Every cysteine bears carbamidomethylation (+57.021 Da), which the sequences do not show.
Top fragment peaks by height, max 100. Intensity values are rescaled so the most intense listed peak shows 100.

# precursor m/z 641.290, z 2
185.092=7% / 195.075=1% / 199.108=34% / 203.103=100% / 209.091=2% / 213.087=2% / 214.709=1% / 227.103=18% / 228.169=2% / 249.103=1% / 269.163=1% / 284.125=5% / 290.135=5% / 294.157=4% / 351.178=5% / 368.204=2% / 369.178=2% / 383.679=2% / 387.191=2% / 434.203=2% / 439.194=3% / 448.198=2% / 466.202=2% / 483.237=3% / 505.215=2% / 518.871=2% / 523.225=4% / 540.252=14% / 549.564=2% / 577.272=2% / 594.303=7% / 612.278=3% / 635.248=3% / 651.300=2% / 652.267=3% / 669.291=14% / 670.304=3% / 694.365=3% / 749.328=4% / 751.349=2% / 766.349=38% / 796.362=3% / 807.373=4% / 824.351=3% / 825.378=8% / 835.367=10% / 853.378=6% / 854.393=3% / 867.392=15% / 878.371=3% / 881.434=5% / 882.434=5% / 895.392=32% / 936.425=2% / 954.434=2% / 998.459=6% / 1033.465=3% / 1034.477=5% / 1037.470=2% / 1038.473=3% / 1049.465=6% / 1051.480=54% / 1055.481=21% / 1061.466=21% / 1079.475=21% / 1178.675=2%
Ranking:
1) [Delta:H(2)C(2)]-AEGPGRGDEPSPS | 75%
Precursor neutral mass: 1280.565 Da
Marked peaks: 185.092 is y2-H2O+; 199.108 is a2+; 203.103 is y2+; 209.091 is b2-H2O+; 227.103 is b2+; 284.125 is b3+; 290.135 is y3+; 368.204 is int GPGR; 369.178 is y4-H2O+; 383.679 is b8++; 387.191 is y4+; 439.194 is b9-H2O++; 448.198 is b9++; 577.272 is b6-NH3+; 594.303 is b6+; 612.278 is int PGRGDE; 749.328 is b8-NH3+; 766.349 is b8+; 867.392 is a9+; 878.371 is b9-NH3+; 895.392 is b9+; 998.459 is y10+; 1037.470 is y11-H2O+; 1038.473 is y11-H2O+ M+1; 1051.480 is a11+; 1055.481 is y11+; 1061.466 is b11-H2O+; 1079.475 is b11+

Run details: Digest: trypsin. Instrument used: Q Exactive. Fragmentation used: HCD.